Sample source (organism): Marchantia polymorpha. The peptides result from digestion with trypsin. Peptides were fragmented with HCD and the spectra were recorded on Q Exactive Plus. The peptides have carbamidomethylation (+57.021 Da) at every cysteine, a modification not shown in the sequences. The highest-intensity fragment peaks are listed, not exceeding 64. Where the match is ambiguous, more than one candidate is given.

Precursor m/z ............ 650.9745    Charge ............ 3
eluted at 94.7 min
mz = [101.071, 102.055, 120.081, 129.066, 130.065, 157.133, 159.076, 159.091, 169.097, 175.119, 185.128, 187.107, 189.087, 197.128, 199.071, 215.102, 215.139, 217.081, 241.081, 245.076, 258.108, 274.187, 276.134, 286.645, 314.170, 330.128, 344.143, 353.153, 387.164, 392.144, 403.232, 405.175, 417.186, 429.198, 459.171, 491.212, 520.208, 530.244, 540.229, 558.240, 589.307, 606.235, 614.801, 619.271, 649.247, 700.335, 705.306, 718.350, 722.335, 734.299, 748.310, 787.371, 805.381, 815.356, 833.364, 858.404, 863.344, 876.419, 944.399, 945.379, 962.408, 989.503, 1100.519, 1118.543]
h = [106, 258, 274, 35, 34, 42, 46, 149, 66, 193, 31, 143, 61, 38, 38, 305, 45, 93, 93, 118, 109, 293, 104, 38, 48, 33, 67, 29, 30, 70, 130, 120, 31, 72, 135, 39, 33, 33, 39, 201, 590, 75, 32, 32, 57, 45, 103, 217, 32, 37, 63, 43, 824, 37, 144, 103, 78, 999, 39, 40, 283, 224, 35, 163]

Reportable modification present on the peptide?
None to report.

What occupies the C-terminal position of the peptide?
Arginine, i.e. R.

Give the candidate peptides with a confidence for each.
VDVDEFQEIASEWEVR
Reliability: 99%
Also possible: n/a

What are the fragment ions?
  101.071 immonium Q
  102.055 immonium E
  120.081 immonium F
  157.133 IA-CO internal
  159.076 AS internal
  159.091 immonium W
  175.119 y1
  185.128 IA internal
  187.107 a2
  189.087 SE-CO internal
  199.071 SE-H2O internal
  215.102 b2
  217.081 SE internal
  245.076 DE internal
  258.108 QE internal
  274.187 y2
  276.134 FQ internal
  286.645 y4-NH3(2+)
  314.170 b3
  330.128 DVD internal
  344.143 VDE internal
  387.164 EFQ-H2O internal
  392.144 DEF internal
  403.232 y3
  405.175 EFQ internal
  429.198 b4
  459.171 DVDE internal
  491.212 VDEF internal
  530.244 a5
  540.229 b5-H2O
  558.240 b5
  589.307 y4
  614.801 y10-H2O(2+)
  700.335 y5-H2O
  705.306 b6
  718.350 y5
  787.371 y6-H2O
  805.381 y6
  815.356 b7-H2O
  833.364 b7
  858.404 y7-H2O
  876.419 y7
  944.399 b8-H2O
  945.379 b8-NH3
  962.408 b8
  989.503 y8
  1118.543 y9

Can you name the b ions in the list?
b2, b3, b4, b5, b6, b7 and b8.

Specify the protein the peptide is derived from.
Thioredoxin domain-containing protein (AXG93_4905s1230, A0A176VJ31), residues 64 to 79.

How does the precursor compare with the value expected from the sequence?
The calculated value is m/z 650.9742, and the resulting error is +0.5 ppm.